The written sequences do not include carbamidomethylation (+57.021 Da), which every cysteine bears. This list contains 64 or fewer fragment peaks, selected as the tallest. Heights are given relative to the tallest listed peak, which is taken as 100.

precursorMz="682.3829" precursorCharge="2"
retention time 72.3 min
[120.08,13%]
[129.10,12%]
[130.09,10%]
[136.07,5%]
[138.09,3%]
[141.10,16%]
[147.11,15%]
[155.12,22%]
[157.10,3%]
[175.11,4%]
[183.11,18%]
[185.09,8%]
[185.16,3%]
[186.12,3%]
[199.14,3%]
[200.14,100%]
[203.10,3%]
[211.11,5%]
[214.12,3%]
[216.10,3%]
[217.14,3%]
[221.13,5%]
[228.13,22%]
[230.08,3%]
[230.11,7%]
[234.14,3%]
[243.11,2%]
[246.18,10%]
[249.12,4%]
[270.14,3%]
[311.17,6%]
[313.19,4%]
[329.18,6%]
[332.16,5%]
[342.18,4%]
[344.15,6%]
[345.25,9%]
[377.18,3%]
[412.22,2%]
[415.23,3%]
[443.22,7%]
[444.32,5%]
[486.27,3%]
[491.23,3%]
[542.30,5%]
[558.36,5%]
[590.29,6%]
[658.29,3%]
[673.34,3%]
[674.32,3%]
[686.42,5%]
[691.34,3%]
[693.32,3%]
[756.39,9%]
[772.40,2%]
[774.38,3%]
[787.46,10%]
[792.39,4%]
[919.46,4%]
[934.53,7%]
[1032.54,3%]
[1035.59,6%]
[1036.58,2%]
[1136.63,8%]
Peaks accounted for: 120.08: imm(F) | 129.10: y1-H2O | 130.09: y1-NH3 | 147.11: y1 | 175.11: internal-TT-CO | 185.09: internal-TT-H2O | 186.12: internal-NV-CO | 199.14: internal-VV | 200.14: a2 | 203.10: internal-TT | 211.11: b2-NH3 | 214.12: internal-NV | 221.13: internal-TF-CO | 228.13: b2 | 230.11: internal-TQ | 243.11: internal-QN | 246.18: y2 | 249.12: internal-TF | 311.17: b3-H2O | 313.19: internal-NVV | 329.18: b3 | 342.18: internal-QNV | 344.15: internal-TQN | 345.25: y3 | 377.18: internal-FTQ | 412.22: b4-H2O | 443.22: internal-TQNV | 444.32: y4 | 491.23: internal-FTQN | 558.36: y5 | 686.42: y6 | 787.46: y7 | 934.53: y8 | 1035.59: y9 | 1136.63: y10
Match: NITTFTQNVVVK (99%)
Mods: none | Elemental formula: C61H102N16O19 | Explained intensity: 68% | Cleavages seen: 10 of 11 | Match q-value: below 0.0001 | From protein: Lipopolysaccharide export system protein LptA (lptA, B4EXK0) | Species: Proteus mirabilis | Measured neutral mass: 1362.751 Da | Order not shown by the fragments: N1-I2

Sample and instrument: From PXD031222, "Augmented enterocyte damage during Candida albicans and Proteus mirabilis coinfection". Species listed for the study: Candida albicans and Proteus mirabilis HI4320. Sample conditions: strain: HI4320; medium: KBM cell culture medium; treatment: none (unconditioned medium); time: 5 h. Proteolysis: trypsin. The peptides were measured on Q Exactive HF.